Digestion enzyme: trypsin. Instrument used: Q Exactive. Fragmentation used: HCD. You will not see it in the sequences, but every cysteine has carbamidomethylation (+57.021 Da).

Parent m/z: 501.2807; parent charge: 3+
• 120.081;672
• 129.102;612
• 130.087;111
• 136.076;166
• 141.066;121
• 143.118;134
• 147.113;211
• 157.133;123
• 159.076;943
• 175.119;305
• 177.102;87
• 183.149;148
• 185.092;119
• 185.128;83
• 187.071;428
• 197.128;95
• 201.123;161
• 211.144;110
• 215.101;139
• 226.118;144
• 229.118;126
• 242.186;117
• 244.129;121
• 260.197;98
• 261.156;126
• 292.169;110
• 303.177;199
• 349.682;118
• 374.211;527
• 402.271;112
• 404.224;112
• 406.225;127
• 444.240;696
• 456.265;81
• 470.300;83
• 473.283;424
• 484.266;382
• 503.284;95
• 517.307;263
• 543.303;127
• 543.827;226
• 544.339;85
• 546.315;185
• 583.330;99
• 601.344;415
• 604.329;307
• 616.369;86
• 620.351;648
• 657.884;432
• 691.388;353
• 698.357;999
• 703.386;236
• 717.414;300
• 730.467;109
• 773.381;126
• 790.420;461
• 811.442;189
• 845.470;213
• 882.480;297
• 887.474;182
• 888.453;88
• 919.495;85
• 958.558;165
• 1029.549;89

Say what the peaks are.
120.08 (imm(F)), 175.12 (y1), 292.17 (b7^2), 303.18 (y3), 349.68 (b8^2), 374.21 (y4), 406.23 (b9^2), 456.27 (a6), 473.28 (y5), 484.27 (b6), 583.33 (b7), 620.35 (y6), 691.39 (y7), 698.36 (b8), 811.44 (b9), 882.48 (b10), 919.50 (y9), 1029.55 (b11)

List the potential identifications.
RGGAAAVDLAFVAAGR
How sure: confident
Looks chimeric with: DALDKLQLSDAALK/3 at m/z 500.95, with 147.11 (y1), 187.07 (b2), 260.20 (y2), 402.27 (y4), 604.33 (y6), 717.41 (y7), 845.47 (y8), 958.56 (y9)